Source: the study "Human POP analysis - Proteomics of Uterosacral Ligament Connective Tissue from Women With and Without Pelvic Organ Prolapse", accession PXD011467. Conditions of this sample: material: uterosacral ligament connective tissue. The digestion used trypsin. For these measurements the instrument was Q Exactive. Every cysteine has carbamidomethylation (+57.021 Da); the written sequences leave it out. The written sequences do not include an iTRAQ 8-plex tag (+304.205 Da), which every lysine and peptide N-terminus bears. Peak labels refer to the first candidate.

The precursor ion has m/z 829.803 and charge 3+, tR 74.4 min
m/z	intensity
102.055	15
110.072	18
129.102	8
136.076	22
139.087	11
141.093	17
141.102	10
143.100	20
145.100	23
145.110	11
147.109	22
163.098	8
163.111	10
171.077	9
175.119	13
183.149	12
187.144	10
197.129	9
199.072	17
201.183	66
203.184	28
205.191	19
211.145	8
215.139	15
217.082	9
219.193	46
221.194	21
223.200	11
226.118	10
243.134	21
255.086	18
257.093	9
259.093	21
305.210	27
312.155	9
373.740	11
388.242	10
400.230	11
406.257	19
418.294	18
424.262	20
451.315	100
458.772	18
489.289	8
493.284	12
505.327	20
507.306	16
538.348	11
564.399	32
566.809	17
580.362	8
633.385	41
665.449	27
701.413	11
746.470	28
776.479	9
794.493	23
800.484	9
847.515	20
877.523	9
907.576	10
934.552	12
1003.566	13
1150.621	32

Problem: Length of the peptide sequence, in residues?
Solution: 17 amino acid residues.

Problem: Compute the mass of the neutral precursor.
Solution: 2486.387 Da, where the mass equals 3 times (m/z − 1.00728).

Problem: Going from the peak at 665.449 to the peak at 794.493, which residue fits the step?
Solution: gap=129.044; residue=glutamate (E); residue mass=129.043

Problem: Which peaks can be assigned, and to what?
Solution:
mz,ion
451.32,y1
564.40,y2
665.45,y3
794.49,y4
907.58,y5
406.26,b1
505.33,b2
633.39,b3
746.47,b4
847.52,b5
934.55,b6
1150.62,b8
776.48,y4-H2O
1003.57,b7-H2O
102.06,immonium E
305.21,tag ion

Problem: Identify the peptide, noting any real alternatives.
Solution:
- TVQLTSSELESTLETLK (prob. 0.99)